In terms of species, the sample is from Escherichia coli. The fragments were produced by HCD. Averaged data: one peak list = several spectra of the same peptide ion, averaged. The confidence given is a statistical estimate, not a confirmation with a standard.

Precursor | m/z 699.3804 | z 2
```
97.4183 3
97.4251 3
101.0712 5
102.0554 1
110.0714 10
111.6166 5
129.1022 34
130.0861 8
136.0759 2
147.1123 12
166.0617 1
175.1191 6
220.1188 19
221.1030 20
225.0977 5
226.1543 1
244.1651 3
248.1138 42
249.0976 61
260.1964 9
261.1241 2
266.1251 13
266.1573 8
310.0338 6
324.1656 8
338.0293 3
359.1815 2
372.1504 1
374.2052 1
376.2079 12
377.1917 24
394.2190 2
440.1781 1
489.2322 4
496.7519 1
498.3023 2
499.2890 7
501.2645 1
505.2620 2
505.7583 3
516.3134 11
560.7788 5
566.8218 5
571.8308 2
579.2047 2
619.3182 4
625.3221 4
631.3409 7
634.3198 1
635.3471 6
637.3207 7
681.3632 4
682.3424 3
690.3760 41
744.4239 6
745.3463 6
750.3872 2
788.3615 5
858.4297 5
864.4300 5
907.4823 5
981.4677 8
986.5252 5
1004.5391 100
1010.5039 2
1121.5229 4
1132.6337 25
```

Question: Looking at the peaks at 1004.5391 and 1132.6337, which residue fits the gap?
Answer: They sit 128.0946 apart, and that matches lysine (K) (residue mass 128.0950).

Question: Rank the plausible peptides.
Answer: QHKPYLDQQLK
Confidence in the match: almost certain
Lower-ranked matches: none

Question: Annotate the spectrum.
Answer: 147.11 is y1; 260.20 is y2; 516.31 is y4; 631.34 is y5; 744.42 is y6; 907.48 is y7; 1004.54 is y8; 1132.63 is y9; 566.82 is y9^2; 635.35 is y10^2; 266.13 is b2; 394.22 is b3; 1010.50 is b8; 505.76 is b8^2; 129.10 is y1-H2O; 130.09 is y1-NH3; 498.30 is y4-H2O; 499.29 is y4-NH3; 986.53 is y8-H2O; 248.11 is b2-H2O; 249.10 is b2-NH3; 376.21 is b3-H2O; 377.19 is b3-NH3; 750.39 is b6-NH3; 864.43 is b7-H2O; 496.75 is b8-H2O^2; 560.78 is b9-H2O^2; 101.07 is a1; 690.38 is precursor-H2O^2; 226.15 is internal KP; 261.12 is internal PY; 266.16 is internal HK; 372.15 is internal DQQ; 374.21 is internal PYL; 489.23 is internal PYLD; 745.35 is internal PYLDQQ; 110.07 is immonium H; 136.08 is immonium Y

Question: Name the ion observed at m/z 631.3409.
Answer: m/z 631.3409 is assigned as y5, that is, the last 5 residues (DQQLK), charge 1+.

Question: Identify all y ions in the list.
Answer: y1, y2, y4, y5, y6, y7, y8, y9 and y10.

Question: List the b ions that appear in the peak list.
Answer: b2, b3 and b8.

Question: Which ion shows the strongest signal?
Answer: The annotation at m/z 1004.5391 is y8, which stands for the last 8 residues (PYLDQQLK), charge 1+.